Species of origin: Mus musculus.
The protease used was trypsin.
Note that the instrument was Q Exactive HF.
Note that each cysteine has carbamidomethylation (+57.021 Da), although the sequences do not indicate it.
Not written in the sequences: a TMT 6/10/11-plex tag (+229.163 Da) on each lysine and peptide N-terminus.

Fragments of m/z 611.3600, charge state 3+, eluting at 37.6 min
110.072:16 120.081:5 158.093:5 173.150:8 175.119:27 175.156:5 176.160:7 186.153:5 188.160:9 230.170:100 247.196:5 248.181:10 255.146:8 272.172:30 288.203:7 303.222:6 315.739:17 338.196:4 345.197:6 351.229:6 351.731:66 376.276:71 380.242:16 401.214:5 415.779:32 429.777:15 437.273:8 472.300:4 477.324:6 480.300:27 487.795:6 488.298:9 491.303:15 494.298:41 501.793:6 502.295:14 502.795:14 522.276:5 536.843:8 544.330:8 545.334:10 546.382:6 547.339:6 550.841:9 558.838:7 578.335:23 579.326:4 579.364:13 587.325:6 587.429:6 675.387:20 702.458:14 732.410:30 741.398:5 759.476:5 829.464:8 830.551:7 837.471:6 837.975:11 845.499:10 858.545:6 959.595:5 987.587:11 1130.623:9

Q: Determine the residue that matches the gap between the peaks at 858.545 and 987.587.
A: Gap of 129.042 observed, consistent with residue mass 129.043 for glutamate (E).

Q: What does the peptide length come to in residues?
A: Length: 11 residues.

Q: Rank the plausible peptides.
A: KDGVELGPSDK (90%)

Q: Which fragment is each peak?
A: cleaved tag 230.17, y1+ 376.28, b2++ 351.73, b5++ 494.30, y5+ 732.41, y3+ 578.34, y4+ 675.39, b3++ 380.24, y2+ 491.30, b4++ 429.78, b2+ 702.46, b5+ 987.59, y6+ 845.50, b6++ 550.84, y9+ 1130.62, a4+ 830.55, b1+ 587.43, b4+ 858.55, a5+ 959.60, b3+ 759.48, y4++ 338.20